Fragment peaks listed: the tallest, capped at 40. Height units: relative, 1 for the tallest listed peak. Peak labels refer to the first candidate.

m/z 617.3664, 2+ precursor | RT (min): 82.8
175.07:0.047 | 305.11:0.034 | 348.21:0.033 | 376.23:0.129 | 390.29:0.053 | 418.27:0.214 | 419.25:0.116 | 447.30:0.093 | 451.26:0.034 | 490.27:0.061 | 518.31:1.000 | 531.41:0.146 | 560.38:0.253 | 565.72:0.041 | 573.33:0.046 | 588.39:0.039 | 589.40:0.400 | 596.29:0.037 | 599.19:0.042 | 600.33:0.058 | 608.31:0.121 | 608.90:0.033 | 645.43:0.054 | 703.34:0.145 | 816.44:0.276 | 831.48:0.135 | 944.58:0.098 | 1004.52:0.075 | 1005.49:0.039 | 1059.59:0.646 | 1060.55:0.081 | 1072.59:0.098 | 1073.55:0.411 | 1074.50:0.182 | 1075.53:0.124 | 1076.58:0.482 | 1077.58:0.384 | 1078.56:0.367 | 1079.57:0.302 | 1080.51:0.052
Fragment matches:
mz,ion
175.07,y1 +R
589.40,y4 +WID
703.34,y6 +GG
816.44,y7 +I
418.27,b1 +(+304.21)-L
531.41,b2 +I
588.39,b3 +G
645.43,b4 +G
831.48,b5 +W
944.58,b6 +I
1059.59,b7 +D
390.29,a1
560.38,a3
608.31,prec-H2O^2
1060.55,b7 isotope
Best match: (+304.21)-LIGGWIDR
Confidence in the match: 0.99
Mods: a TMTpro tag on the N-terminus
Elemental formula: C51[13C]7H93N13[15N]2O14
Calculated monoisotopic mass: 1232.7202 Da
Error: -1.6 ppm
Intensity explained: 39%
Bond coverage: 7 of 7
Protein: Exodeoxyribonuclease 7 large subunit (xseA, A0A291QFH6)
Protein positions: 19-26
Residues the ladder does not order: none

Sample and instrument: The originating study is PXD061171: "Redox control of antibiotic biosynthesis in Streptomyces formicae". The sample derives from Streptomyces formicae. Conditions of this sample: material: whole-cell biomass; medium: SFM agar; time: 5 days growth. Protein cleavage by trypsin. Instrument: Orbitrap Eclipse, CID. Fragments were measured at unit resolution, so match them within 0.5 m/z.